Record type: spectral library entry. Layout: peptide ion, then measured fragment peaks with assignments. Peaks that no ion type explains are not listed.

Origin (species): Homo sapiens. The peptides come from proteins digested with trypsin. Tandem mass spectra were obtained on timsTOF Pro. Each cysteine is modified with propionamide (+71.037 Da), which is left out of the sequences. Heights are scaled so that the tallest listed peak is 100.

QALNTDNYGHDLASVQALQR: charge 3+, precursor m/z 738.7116
313.190, 23% b3+;
416.263, 23% y3+;
487.305, 33% y4+;
528.285, 17% b5+;
606.256, 39% b11-H2O++;
606.760, 49% b11-NH3++;
615.359, 95% y5+;
663.300, 21% b12-NH3++;
698.323, 22% b13-H2O++;
714.425, 41% y6+;
729.375, 28% y13++;
732.702, 57% parent-H2O+++;
733.036, 89% parent-NH3+++;
757.358, 98% b7+;
786.405, 27% y14++;
801.460, 100% y7+;
843.914, 40% y15++;
872.501, 48% y8+;
951.460, 27% y17++;
951.963, 43% y17++ 13C;
960.421, 24% b9-NH3+;
985.581, 29% y9+;
999.487, 34% y18-NH3++;
1008.002, 38% y18++;
1020.501, 17% b19++;
1100.610, 23% y10+;
1101.608, 23% y10+ 13C
Probability: 0.99

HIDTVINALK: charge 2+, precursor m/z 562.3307
223.156, 34% a2+;
228.136, 4% internal IN;
251.153, 29% b2+;
260.201, 13% y2+;
298.142, 8% internal DTV-H2O;
316.150, 18% internal DTV;
327.205, 3% internal VIN;
331.238, 12% y3+;
348.168, 13% b3-H2O+;
366.177, 14% b3+;
397.215, 3% b7++;
398.237, 9% internal VINA;
428.250, 13% y4-NH3+;
429.234, 24% internal IDTV;
432.739, 4% b8++;
439.230, 3% a4+;
445.277, 42% y4+;
449.216, 12% b4-H2O+;
467.227, 42% b4+;
538.299, 37% a5+;
541.338, 9% y5-NH3+;
548.284, 37% b5-H2O+;
558.362, 29% y5+;
566.295, 100% b5+;
651.386, 7% a6+;
657.428, 10% y6+;
679.378, 81% b6+;
758.479, 23% y7+;
765.423, 7% a7+;
775.416, 8% b7-H2O+;
776.394, 6% b7-NH3+;
793.420, 48% b7+;
836.460, 10% a8+;
846.444, 7% b8-H2O+;
856.487, 5% y8-NH3+;
864.458, 69% b8+;
873.502, 84% y8+;
968.582, 4% y9-H2O+;
977.542, 4% b9+;
986.584, 36% y9+
Probability: 0.99

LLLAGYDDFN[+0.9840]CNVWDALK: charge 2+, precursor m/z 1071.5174
227.173, 11% b2+;
331.235, 12% y3+;
340.263, 56% b3+;
355.234, 11% internal LLAG;
373.150, 8% internal WDA;
388.168, 11% internal CNV;
411.296, 34% b4+;
446.263, 37% y4+;
468.312, 10% b5+;
631.388, 12% b6+;
632.345, 100% y5+;
746.408, 15% b7+;
756.331, 8% y12++;
845.448, 8% y7+;
861.435, 30% b8+;
866.383, 12% y14++;
893.377, 11% y15-NH3++;
901.886, 11% y15++;
902.383, 16% y15++ 13C;
958.426, 28% y16++;
1019.483, 9% y8+;
1062.524, 10% parent-H2O++;
1063.005, 8% parent-NH3++;
1063.505, 12% parent-NH3++ 13C;
1134.512, 45% y9+;
1396.627, 17% y11+;
1511.649, 13% y12+
Probability: 0.95

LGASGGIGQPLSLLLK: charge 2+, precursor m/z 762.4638
242.150, 6% b3+;
260.198, 8% y2+;
273.120, 4% internal GASG;
311.173, 4% b4-H2O+;
315.164, 4% internal SGGI;
329.183, 9% b4+;
358.208, 5% a5+;
373.285, 4% y3+;
386.205, 4% b5+;
411.260, 4% internal PLSL;
415.231, 15% a6+;
425.217, 9% b6-H2O+;
443.226, 34% b6+;
486.370, 5% y4+;
524.346, 4% internal PLSLL;
528.315, 26% a7+;
538.303, 7% b7-H2O+;
556.308, 18% b7+;
573.397, 17% y5+;
585.338, 7% a8+;
595.322, 6% b8-H2O+;
613.334, 5% b8+;
632.886, 3% y13-H2O++;
633.373, 3% y13-NH3++;
637.427, 7% internal PLSLLL;
641.887, 3% y13++;
677.408, 7% y14++;
686.485, 3% y6+;
697.410, 4% y15-NH3++;
705.912, 3% y15++;
713.399, 5% a9+;
723.377, 6% b9-H2O+;
724.357, 6% b9-NH3+;
741.389, 20% b9+;
753.458, 14% parent-H2O++;
783.532, 100% y7+;
894.566, 8% y8-NH3+;
911.597, 13% y8+;
951.592, 7% y9-NH3+;
968.611, 91% y9+;
1064.687, 3% y10-NH3+;
1081.695, 11% y10+;
1138.715, 18% y11+;
1151.643, 4% b13+;
1195.736, 12% y12+;
1196.746, 13% y12+ 13C;
1282.782, 4% y13+
Probability: 0.99

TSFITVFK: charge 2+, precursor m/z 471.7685
294.183, 33% y2+;
318.145, 7% b3-H2O+;
348.193, 11% internal SFI;
362.209, 6% internal FIT;
412.243, 6% y7-H2O++;
431.231, 21% b4-H2O+;
449.242, 14% b4+;
462.763, 8% parent-H2O++;
494.300, 67% y4+;
607.382, 100% y5+;
754.453, 70% y6+;
841.480, 41% y7+
Probability: 0.99